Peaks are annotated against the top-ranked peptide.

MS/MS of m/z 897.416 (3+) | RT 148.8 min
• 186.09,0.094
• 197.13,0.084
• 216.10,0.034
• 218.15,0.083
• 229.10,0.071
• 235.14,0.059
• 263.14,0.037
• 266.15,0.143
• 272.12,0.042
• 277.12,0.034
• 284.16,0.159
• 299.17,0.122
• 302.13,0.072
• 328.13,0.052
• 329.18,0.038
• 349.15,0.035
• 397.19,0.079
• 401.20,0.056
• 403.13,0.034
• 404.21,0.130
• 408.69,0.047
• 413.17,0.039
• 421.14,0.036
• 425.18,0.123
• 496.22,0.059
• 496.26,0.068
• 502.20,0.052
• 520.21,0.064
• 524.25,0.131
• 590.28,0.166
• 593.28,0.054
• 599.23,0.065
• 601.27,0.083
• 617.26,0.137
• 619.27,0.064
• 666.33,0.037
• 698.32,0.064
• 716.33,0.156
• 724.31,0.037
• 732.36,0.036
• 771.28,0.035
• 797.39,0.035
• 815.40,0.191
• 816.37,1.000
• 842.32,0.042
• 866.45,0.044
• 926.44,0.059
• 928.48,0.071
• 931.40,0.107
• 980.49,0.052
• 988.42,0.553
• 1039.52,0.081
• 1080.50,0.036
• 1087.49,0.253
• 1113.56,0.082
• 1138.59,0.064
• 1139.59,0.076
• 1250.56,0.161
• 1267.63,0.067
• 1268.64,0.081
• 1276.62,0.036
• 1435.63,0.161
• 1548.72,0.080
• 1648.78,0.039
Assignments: 218.15: y2 +AK, 404.21: y4 +GE, 590.28: y6 +GE, 816.37: y8 +PE, 408.69: y8^2, 931.40: y9 +D, 988.42: y10 +G, 1087.49: y11 +V, 1250.56: y12 +Y, 1435.63: y14 +GQ, 1548.72: y15 +L, 328.13: b3 +C(pyrocam)IA, 425.18: b4 +P, 524.25: b5 +V, 329.18: y3-H2O, 815.40: y16-H2O^2, 593.28: b6-H2O, 724.31: b7-H2O, 229.10: a2, 397.19: a4, 496.26: a5, 186.09: internal GQ, 197.13: internal PV, 235.14: internal YV-CO, 263.14: internal YV, 266.15: internal PVS-H2O, 272.12: internal VGD, 284.16: internal PVS, 299.17: internal LGQ, 302.13: internal SDV, 349.15: internal GQY, 401.20: internal SDVV, 413.17: internal PEGE, 421.14: internal SMSD, 599.23: internal PEGEGE, 617.26: internal PVSMSD
Best match: C(pyrocam)IAPVSMSDVVLGQYVGDPEGEGEAK
ID confidence: more likely than not
Lower-ranked matches: -
Measured neutral mass: 2689.226 Da

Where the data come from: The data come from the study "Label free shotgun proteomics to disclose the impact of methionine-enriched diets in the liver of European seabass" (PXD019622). The sample was obtained from Dicentrarchus labrax. The sample: material: liver; time: 85 days of feeding. The proteins underwent trypsin digestion. The data come from Q Exactive.